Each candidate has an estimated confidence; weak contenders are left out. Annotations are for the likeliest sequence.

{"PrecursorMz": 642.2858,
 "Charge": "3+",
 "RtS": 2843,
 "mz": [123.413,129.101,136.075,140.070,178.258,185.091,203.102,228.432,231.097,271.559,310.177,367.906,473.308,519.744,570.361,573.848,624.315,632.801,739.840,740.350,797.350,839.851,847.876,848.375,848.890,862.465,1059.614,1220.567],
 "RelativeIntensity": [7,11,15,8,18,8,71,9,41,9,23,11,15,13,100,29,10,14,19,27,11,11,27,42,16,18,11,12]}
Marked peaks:
129.101	y1-H2O
136.075	imm(Y)
203.102	a2
231.097	b2
473.308	y4
570.361	y5
739.840	y13^2
797.350	y14^2
847.876	y15^2
848.375	y15^2 isotope
862.465	y7
1220.567	y10
Candidates, best first:
1. TETDSGNNDEYEPPTKK: 0.90
Mods: none; Elemental formula: C79H121N21O35; Precursor mass error: +1.1 ppm; Explained intensity: 63%; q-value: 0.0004; Neutral mass: 1923.836 Da; Stretches of unproven order: T1-E2, S5-N7, N8-E10, Y11-E12, P14-K17

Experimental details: Conditions of this sample: organism: Saccharomyces cerevisiae. Proteins were digested with trypsin. Method used for fragmentation: HCD.